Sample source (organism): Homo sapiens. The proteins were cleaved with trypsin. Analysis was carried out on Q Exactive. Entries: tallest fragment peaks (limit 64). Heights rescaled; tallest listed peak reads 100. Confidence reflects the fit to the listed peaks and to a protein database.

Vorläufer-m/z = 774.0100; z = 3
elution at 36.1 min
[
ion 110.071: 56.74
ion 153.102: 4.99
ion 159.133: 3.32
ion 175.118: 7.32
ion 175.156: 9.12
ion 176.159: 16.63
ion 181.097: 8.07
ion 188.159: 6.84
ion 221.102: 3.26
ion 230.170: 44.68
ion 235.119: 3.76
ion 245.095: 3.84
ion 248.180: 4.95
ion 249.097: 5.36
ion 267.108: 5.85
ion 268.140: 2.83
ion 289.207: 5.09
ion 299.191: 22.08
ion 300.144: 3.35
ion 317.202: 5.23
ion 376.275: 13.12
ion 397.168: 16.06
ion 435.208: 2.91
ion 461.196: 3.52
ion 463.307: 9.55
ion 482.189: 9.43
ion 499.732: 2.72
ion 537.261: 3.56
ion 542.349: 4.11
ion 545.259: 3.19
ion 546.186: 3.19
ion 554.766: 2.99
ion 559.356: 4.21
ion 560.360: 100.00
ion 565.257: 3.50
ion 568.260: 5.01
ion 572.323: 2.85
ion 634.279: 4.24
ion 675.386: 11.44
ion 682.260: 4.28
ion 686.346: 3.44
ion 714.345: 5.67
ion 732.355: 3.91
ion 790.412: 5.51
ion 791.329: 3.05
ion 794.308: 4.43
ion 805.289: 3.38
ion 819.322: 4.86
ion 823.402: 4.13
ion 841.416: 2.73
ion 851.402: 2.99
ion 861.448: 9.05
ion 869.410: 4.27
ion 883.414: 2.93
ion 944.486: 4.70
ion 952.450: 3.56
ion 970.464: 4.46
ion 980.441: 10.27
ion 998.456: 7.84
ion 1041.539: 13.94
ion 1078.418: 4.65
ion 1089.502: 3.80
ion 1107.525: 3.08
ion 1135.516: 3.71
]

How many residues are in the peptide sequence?
A total of 16 residues.

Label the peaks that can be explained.
y1 (376.28), y2 (463.31), y3 (560.36), y4 (675.39), y5 (790.41), y6 (861.45), b1 (397.17), b3 (565.26), b7 (1078.42), y3-H2O (542.35), y7-CH4SO (944.49), y8-CH4SO (1041.54), b4-H2O (634.28), b5-H3PO4 (714.35), b5-H2O (794.31), b6-H3PO4 (851.40), b7-H3PO4 (980.44), a3 (537.26), internal-HP (235.12), internal-PM(ox) (245.10), internal-HE-H2O (249.10), internal-HE (267.11), internal-PM(ox)ADD (546.19), internal-PASC(cam)HE (682.26), imm(H) (110.07), cleaved tag (230.17)

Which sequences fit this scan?
(tmt)-S(ph)PASC(cam)HEHPM(ox)ADDPSK(tmt) (confident, 99%)